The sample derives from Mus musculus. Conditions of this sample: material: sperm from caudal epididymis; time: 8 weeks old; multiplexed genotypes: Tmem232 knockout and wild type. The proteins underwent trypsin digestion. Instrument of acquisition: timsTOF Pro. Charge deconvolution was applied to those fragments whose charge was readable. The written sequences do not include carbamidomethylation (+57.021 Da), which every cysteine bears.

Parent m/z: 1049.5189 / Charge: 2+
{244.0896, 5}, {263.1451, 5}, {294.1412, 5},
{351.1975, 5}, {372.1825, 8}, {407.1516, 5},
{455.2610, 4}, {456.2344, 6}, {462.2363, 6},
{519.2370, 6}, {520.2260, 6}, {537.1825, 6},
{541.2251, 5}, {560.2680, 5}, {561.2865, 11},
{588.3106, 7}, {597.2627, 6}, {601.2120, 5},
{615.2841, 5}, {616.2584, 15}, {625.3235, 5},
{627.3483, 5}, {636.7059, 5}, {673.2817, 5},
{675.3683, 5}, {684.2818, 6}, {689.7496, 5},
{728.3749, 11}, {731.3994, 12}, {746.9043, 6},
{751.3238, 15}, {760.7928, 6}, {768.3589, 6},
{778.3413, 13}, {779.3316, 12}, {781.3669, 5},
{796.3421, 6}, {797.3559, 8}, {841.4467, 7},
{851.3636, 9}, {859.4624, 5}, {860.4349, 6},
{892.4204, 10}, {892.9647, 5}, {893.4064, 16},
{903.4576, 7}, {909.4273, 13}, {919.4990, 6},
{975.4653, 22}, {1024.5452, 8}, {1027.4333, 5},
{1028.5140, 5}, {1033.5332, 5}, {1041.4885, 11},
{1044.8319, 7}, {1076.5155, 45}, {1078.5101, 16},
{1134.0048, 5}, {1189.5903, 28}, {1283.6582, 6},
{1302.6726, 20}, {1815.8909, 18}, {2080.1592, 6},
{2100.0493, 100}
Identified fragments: y5 561.2865 | y7 731.3994 | y8 860.4349 | y9 975.4653 | y10 1076.5155 | y11 1189.5903 | y12 1302.6726 | b4 519.2370 | b6 796.3421 | b7 909.4273 | b5-H2O 615.2841 | b5-NH3 616.2584 | b6-H2O 778.3413 | b6-NH3 779.3316 | b7-NH3 892.4204 | a6 768.3589 | internal-ENY 407.1516
Proposed sequence: EFLENYLLTDEGLEAVN[+0.9840]K - very likely
PTMs: deamidation on N17
Theoretical neutral mass: 2097.0154 Da
Precursor mass error: +3.7 ppm
Share of listed intensity explained: 36%
Bonds covered: 8 of 17
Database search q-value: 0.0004
Protein: Maltose/maltodextrin-binding periplasmic protein (malE, P0AEX9)
Protein's organism: Escherichia coli
Observed mass: 2097.023 Da
Order not fixed by the main ion series: E1-E4, N5-Y6, G12-L13, E14-K18